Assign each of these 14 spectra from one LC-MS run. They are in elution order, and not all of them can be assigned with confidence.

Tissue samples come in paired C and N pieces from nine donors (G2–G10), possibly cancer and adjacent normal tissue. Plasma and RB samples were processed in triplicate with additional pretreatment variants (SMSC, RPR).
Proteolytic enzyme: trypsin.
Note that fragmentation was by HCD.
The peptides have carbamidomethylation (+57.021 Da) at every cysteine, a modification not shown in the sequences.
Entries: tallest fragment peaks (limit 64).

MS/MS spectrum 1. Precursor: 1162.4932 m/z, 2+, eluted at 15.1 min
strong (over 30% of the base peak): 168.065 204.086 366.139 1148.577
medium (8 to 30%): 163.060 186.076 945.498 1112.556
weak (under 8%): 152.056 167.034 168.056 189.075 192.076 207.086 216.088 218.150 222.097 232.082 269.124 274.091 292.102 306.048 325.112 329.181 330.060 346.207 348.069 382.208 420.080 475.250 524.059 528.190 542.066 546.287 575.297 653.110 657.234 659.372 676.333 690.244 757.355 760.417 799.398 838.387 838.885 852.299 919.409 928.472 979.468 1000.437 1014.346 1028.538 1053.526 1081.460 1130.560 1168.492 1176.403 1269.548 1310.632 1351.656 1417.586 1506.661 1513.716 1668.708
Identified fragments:
218.150	y2 +AK
346.207	y3 +Q
475.250	y4 +E
546.287	y5 +A
659.372	y6 +L
760.417	y7 +T
799.398	b8
329.181	y3-NH3
269.124	b3-H2O
382.208	b4-H2O
168.065	HexNAc-2H2O oxonium
186.076	HexNAc-H2O oxonium
204.086	HexNAc oxonium
366.139	HexHexNAc oxonium
528.190	Hex2HexNAc oxonium
676.333	Y2²⁺
757.355	Y3²⁺
838.387	Y4²⁺
919.409	Y5²⁺
945.498	Y0
1148.577	Y1
1351.656	Y2
1513.716	Y3
838.885	Y4²⁺ M+1
Candidate: NATLAEQAK with an N-glycan of about 1378 Da, composition not settled
Probability correct: 90%
Precursor neutral mass: 2322.972 Da

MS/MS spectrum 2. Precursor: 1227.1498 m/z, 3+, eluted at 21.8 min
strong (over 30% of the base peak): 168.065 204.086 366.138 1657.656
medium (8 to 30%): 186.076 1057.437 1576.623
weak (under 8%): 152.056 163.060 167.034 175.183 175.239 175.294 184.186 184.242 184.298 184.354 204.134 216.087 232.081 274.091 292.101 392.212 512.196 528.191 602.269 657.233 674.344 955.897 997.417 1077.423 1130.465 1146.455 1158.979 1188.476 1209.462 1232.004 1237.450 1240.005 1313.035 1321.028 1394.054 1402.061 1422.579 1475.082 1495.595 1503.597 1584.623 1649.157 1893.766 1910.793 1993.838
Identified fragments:
204.134	y2 +GK
392.212	y4 +ST
674.344	y7 +PAN
602.269	b5
1077.423	b8 +ECW
1237.450	b9 +C
1209.462	a9
168.065	HexNAc-2H2O oxonium
186.076	HexNAc-H2O oxonium
204.086	HexNAc oxonium
366.138	HexHexNAc oxonium
512.196	HexHexNAcFuc oxonium
528.191	Hex2HexNAc oxonium
955.897	Y0²⁺
1057.437	Y1²⁺
1130.465	Y1+Fuc²⁺
1158.979	Y2²⁺
1232.004	Y2+Fuc²⁺
1240.005	Y3²⁺
1321.028	Y4²⁺
1402.061	Y5²⁺
1910.793	Y0
Candidate: CIGRDECWCPANSTGK, glycosylated (about 1769 Da of glycan, composition uncertain)
Probability correct: 90%
Precursor neutral mass: 3678.428 Da

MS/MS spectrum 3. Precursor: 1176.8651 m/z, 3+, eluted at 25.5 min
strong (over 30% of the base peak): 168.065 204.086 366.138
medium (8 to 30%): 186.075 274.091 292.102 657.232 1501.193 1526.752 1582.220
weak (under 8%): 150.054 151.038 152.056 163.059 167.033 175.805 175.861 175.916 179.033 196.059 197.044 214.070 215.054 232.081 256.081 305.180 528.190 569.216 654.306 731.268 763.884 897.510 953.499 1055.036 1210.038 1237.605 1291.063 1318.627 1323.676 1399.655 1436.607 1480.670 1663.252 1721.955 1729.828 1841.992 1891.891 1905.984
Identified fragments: none
Candidate: unidentified
Precursor neutral mass: 3527.573 Da

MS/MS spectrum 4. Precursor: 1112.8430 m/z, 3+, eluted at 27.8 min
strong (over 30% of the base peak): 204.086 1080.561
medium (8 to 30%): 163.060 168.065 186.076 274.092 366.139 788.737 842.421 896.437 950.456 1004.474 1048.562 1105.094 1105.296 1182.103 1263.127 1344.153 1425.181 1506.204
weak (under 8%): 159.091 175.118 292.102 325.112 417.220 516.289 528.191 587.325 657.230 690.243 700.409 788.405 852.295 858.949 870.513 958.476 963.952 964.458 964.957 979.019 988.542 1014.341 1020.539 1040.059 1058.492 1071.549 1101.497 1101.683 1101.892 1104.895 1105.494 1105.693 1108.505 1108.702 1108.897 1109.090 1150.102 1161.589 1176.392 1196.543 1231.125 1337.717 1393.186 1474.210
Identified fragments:
175.118	y1 +R
417.220	y3 +NQ
516.289	y4 +V
587.325	y5 +A
700.409	y6 +L
870.513	y8 +GL
168.065	HexNAc-2H2O oxonium
186.076	HexNAc-H2O oxonium
204.086	HexNAc oxonium
366.139	HexHexNAc oxonium
528.191	Hex2HexNAc oxonium
788.405	Y2³⁺
842.421	Y3³⁺
896.437	Y4³⁺
950.456	Y5³⁺
979.019	Y0²⁺
1080.561	Y1²⁺
1182.103	Y2²⁺
1263.127	Y3²⁺
1344.153	Y4²⁺
1425.181	Y5²⁺
788.737	Y2³⁺ M+1
Candidate: NLRNM(ox)SNQLGLLAVNQR plus an N-glycan near 1378 Da; its composition is open, taking the precursor as the M+1 isotope peak
Probability correct: 90%
Precursor neutral mass: 3335.507 Da

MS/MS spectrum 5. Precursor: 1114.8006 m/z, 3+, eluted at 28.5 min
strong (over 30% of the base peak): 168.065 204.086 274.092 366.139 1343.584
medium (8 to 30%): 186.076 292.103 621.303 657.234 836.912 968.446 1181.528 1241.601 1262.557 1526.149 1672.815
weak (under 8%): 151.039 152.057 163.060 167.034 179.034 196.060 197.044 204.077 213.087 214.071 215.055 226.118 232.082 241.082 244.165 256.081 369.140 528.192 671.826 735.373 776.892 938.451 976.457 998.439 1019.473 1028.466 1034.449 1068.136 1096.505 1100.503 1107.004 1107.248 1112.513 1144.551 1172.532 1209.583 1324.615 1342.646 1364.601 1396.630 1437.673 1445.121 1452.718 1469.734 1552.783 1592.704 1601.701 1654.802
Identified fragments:
968.446	b8
1096.505	b10 +GA
1209.583	b11 +L
168.065	HexNAc-2H2O oxonium
186.076	HexNAc-H2O oxonium
204.086	HexNAc oxonium
274.092	NeuAc-H2O oxonium
292.103	NeuAc oxonium
366.139	HexHexNAc oxonium
528.192	Hex2HexNAc oxonium
657.234	HexHexNAcNeuAc oxonium
735.373	Y0²⁺
836.912	Y1²⁺
938.451	Y2²⁺
1019.473	Y3²⁺
1100.503	Y4²⁺
1181.528	Y5²⁺
1469.734	Y0
1672.815	Y1
Candidate: GRDIYTFDGALN(HexNAc3Hex6NeuAc1)K
Probability correct: 90%
PTMs: an N-glycan of composition HexNAc3Hex6NeuAc1 on N12
Precursor neutral mass: 3341.380 Da

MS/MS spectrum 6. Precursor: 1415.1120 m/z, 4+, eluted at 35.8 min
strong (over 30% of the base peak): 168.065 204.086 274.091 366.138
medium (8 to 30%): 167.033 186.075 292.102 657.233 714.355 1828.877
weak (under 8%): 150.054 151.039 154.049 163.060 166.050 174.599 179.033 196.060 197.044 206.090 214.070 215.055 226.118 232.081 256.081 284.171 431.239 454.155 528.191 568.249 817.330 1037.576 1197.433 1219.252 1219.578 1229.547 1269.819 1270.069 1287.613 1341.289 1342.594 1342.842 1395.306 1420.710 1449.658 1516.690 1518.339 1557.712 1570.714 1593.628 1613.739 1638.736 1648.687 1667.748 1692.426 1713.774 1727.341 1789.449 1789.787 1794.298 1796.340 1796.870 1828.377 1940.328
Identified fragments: none
Candidate: none found
Precursor neutral mass: 5656.419 Da

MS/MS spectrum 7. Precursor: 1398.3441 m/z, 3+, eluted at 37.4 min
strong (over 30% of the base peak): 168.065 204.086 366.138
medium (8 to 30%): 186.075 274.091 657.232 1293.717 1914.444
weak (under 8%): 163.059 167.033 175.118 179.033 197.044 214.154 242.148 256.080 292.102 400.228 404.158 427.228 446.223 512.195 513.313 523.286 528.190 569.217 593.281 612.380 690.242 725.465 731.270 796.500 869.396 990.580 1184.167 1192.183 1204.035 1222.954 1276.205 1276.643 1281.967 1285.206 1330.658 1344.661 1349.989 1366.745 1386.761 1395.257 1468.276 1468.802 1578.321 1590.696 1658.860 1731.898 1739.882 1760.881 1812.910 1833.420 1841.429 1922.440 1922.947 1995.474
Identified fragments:
175.118	y1 +R
400.228	y4 +PAG
513.313	y5 +L
612.380	y6 +V
725.465	y7 +L
796.500	y8 +A
990.580	y10 +GH
242.148	b2 +QL
523.286	b5-NH3
214.154	a2
168.065	HexNAc-2H2O oxonium
186.075	HexNAc-H2O oxonium
204.086	HexNAc oxonium
366.138	HexHexNAc oxonium
512.195	HexHexNAcFuc oxonium
528.190	Hex2HexNAc oxonium
1192.183	Y0²⁺
1293.717	Y1²⁺
1366.745	Y1+Fuc²⁺
1395.257	Y2²⁺
1468.276	Y2+Fuc²⁺
427.228	int. NALQ
Candidate: QLINALQINNTAVGHALVLPAGR with an N-glycan of about 1810 Da, composition not settled
Probability correct: 90%
Precursor neutral mass: 4192.010 Da

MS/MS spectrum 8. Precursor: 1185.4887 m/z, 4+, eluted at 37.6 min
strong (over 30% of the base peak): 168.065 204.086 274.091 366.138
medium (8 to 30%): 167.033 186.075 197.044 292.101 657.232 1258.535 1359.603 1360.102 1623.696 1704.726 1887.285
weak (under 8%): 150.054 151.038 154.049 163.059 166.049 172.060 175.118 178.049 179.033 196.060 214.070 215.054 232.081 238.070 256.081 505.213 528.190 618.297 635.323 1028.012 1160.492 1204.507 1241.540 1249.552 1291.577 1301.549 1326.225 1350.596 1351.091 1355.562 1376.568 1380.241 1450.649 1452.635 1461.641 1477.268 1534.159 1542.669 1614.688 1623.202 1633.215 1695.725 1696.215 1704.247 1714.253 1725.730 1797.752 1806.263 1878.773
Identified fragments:
175.118	y1 +R
1160.492	y9
1376.568	y11 +TD
635.323	b5
505.213	b4-NH3
618.297	b5-NH3
168.065	HexNAc-2H2O oxonium
186.075	HexNAc-H2O oxonium
204.086	HexNAc oxonium
366.138	HexHexNAc oxonium
528.190	Hex2HexNAc oxonium
1359.603	Y1²⁺
1534.159	Y2+Fuc²⁺
1623.202	Y4²⁺
1704.247	Y5²⁺
1360.102	Y1²⁺ M+1
1623.696	Y4²⁺ M+1
Candidate: QQQHLFGSNVTDCSGNFCLFR with an N-glycan of about 2223 Da, composition not settled, taking the precursor as the M+1 isotope peak
Probability correct: 90%
Precursor neutral mass: 4737.926 Da

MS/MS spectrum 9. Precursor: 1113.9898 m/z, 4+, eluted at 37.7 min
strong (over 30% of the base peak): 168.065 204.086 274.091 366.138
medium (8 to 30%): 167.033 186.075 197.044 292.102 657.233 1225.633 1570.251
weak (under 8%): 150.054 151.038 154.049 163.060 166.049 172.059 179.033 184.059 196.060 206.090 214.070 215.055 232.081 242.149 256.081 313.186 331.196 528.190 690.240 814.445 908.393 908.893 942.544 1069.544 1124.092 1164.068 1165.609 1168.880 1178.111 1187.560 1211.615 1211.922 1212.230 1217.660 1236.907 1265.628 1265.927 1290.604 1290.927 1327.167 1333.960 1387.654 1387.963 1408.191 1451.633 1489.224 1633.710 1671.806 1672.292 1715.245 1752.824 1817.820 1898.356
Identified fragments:
331.196	y3 +PSK
814.445	y7
942.544	y8 +K
1217.660	y10 +FQ
242.149	b2 +LQ
313.186	b3 +A
168.065	HexNAc-2H2O oxonium
186.075	HexNAc-H2O oxonium
204.086	HexNAc oxonium
274.091	NeuAc-H2O oxonium
292.102	NeuAc oxonium
366.138	HexHexNAc oxonium
528.190	Hex2HexNAc oxonium
657.233	HexHexNAcNeuAc oxonium
1124.092	Y0²⁺
1225.633	Y1²⁺
1327.167	Y2²⁺
1408.191	Y3²⁺
1489.224	Y4²⁺
1570.251	Y5²⁺
Candidate: LQAPLN(HexNAc4Hex5NeuAc2)YTEFQKPICLPSK as its M+1 isotope
Probability correct: 90%
PTMs: an N-glycan of composition HexNAc4Hex5NeuAc2 on N6
Precursor neutral mass: 4451.930 Da (M+1 peak)

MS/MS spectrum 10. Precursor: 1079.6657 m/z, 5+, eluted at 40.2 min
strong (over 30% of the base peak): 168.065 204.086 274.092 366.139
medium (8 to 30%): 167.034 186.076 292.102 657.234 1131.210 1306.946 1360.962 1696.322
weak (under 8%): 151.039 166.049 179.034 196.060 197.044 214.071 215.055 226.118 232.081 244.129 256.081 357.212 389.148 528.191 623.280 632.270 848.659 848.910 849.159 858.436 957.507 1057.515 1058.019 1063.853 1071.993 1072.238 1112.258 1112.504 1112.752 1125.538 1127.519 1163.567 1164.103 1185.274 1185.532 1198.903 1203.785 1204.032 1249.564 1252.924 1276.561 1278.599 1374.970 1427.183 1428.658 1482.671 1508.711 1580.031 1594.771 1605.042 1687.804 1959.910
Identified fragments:
623.280	y5
244.129	b2 +DK
357.212	b3 +I
632.270	b5 +CD
858.436	b7 +LL
957.507	b8 +V
1057.515	b18²⁺
1071.993	y18-H2O²⁺
226.118	b2-H2O
1594.771	b14-NH3
168.065	HexNAc-2H2O oxonium
186.076	HexNAc-H2O oxonium
204.086	HexNAc oxonium
274.092	NeuAc-H2O oxonium
292.102	NeuAc oxonium
366.139	HexHexNAc oxonium
528.191	Hex2HexNAc oxonium
657.234	HexHexNAcNeuAc oxonium
848.659	Y1⁴⁺
1131.210	Y1³⁺
1198.903	Y2³⁺
1252.924	Y3³⁺
1306.946	Y4³⁺
1360.962	Y5³⁺
1696.322	Y1²⁺
1959.910	Y4²⁺
389.148	int. ICD
848.910	Y1⁴⁺ M+1
849.159	Y1⁴⁺ M+2
1058.019	b18²⁺ M+1
Candidate: DKICDLLVANNHFAHFFAPQN(HexNAc4Hex5NeuAc2)LTNM(ox)NK as its M+1 isotope
Probability correct: 90%
PTMs: an N-glycan of composition HexNAc4Hex5NeuAc2 on N21 and oxidation on M25
Precursor neutral mass: 5393.292 Da (M+1 peak)

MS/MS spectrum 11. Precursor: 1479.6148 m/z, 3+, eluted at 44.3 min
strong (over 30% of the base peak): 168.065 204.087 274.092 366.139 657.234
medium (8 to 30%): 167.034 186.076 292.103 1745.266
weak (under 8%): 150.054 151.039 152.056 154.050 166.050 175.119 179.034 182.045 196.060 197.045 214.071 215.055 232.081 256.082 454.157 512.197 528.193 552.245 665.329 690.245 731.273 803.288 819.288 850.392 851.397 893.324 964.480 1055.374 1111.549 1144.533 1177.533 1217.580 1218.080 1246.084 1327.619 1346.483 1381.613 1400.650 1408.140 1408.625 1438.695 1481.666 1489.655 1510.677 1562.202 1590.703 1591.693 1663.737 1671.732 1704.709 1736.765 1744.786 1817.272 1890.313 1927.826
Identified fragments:
175.119	y1 +R
665.329	b6
964.480	b9 +LEG
1111.549	b10 +F
1438.695	b13 +PTE
168.065	HexNAc-2H2O oxonium
186.076	HexNAc-H2O oxonium
204.087	HexNAc oxonium
274.092	NeuAc-H2O oxonium
292.103	NeuAc oxonium
366.139	HexHexNAc oxonium
512.197	HexHexNAcFuc oxonium
528.193	Hex2HexNAc oxonium
657.234	HexHexNAcNeuAc oxonium
1144.533	Y1²⁺
1217.580	Y1+Fuc²⁺
1246.084	Y2²⁺
1408.140	Y4²⁺
1218.080	Y1+Fuc²⁺ M+1
Candidate: LDAFFALEGFPTEPN(HexNAc4Hex5Fuc1NeuAc2)SSSR as its M+1 isotope
Probability correct: 90%
PTMs: an N-glycan of composition HexNAc4Hex5Fuc1NeuAc2 on N15
Precursor neutral mass: 4435.823 Da (M+1 peak)

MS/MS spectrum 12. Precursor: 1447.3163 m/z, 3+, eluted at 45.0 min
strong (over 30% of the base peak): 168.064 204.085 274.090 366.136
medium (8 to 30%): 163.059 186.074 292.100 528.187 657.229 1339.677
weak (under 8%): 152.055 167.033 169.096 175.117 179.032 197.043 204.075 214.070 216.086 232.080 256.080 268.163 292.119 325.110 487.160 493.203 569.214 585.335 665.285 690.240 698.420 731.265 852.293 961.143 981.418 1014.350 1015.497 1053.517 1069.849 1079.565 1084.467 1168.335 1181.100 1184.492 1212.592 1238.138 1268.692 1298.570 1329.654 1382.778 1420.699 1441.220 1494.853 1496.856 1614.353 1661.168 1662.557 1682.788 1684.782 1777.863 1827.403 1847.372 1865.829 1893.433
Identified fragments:
493.203	y4
665.285	y6 +AT
981.418	y9 +TTN
1777.863	y17
1079.565	y21²⁺
585.335	b6
698.420	b7 +L
1268.692	b13
1494.853	b15 +LI
168.064	HexNAc-2H2O oxonium
186.074	HexNAc-H2O oxonium
204.085	HexNAc oxonium
366.136	HexHexNAc oxonium
528.187	Hex2HexNAc oxonium
961.143	Y2³⁺
1238.138	Y0²⁺
1339.677	Y1²⁺
1441.220	Y2²⁺
169.096	int. PA
268.163	int. PAV
Candidate: GLFPAVLNLASNALITTNATCGEK carrying about 1865 Da of N-glycan of unsettled composition
Probability correct: 90%
Precursor neutral mass: 4338.927 Da

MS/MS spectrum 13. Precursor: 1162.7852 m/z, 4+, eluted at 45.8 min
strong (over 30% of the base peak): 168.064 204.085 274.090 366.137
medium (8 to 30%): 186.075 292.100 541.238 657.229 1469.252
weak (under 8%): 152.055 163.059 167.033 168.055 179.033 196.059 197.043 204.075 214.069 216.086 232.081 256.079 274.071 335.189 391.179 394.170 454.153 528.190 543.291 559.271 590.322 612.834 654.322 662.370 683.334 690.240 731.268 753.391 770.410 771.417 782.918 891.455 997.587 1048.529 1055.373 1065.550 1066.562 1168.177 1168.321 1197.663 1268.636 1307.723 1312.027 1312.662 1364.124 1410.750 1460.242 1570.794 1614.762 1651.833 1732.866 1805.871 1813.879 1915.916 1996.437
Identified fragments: none
Candidate: unassigned
Precursor neutral mass: 4647.112 Da

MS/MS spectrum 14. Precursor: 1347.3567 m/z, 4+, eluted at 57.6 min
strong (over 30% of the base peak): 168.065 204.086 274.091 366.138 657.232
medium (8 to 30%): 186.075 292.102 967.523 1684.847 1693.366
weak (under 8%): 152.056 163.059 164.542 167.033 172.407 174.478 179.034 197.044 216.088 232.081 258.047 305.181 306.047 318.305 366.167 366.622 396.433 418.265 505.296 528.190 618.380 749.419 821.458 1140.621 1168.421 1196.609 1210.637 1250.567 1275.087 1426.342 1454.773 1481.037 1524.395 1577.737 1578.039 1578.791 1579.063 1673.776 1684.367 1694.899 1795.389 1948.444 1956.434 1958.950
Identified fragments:
305.181	y3 +GTK
418.265	y4 +L
505.296	y5 +S
618.380	y6 +L
749.419	y7 +M
967.523	y9 +FA
1210.637	y12 +ATA
168.065	HexNAc-2H2O oxonium
186.075	HexNAc-H2O oxonium
204.086	HexNAc oxonium
274.091	NeuAc-H2O oxonium
292.102	NeuAc oxonium
366.138	HexHexNAc oxonium
528.190	Hex2HexNAc oxonium
657.232	HexHexNAcNeuAc oxonium
1196.609	Y2³⁺
1956.434	Y4²⁺
Candidate: QLAHQSN(HexNAc4Hex5NeuAc2)STNIFFSPVSIATAFAMLSLGTK
Probability correct: 90%
PTMs: an N-glycan of composition HexNAc4Hex5NeuAc2 on N7
Precursor neutral mass: 5385.398 Da